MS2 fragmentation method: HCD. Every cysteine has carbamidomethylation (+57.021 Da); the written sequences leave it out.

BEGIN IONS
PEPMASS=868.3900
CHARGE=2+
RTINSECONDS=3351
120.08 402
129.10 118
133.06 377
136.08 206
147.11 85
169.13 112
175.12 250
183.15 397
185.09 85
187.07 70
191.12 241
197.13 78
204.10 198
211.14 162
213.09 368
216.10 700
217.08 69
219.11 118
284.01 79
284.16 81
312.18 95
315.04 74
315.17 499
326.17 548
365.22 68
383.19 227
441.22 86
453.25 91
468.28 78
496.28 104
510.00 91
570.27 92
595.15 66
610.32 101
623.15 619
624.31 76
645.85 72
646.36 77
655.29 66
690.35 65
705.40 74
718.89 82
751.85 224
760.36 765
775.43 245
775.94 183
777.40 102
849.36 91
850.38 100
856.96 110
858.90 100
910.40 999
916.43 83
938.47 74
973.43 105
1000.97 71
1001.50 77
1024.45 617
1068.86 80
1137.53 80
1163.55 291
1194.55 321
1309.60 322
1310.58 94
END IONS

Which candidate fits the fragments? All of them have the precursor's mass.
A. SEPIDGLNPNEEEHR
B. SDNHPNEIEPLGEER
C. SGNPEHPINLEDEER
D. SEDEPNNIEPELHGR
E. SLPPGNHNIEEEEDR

A, which is SEPIDGLNPNEEEHR.

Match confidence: probable
Peak annotations: 175.12 (y1) | 217.08 (b2) | 312.18 (y2) | 326.17 (PID internal) | 383.19 (PIDG internal) | 441.22 (y3) | 496.28 (PIDGL internal) | 570.27 (y4) | 610.32 (PIDGLN internal) | 655.29 (y11^2) | 751.85 (y13-17^2) | 760.36 (y13^2) | 910.40 (y7) | 1024.45 (y8) | 1137.53 (y9) | 1194.55 (y10) | 1309.60 (y11)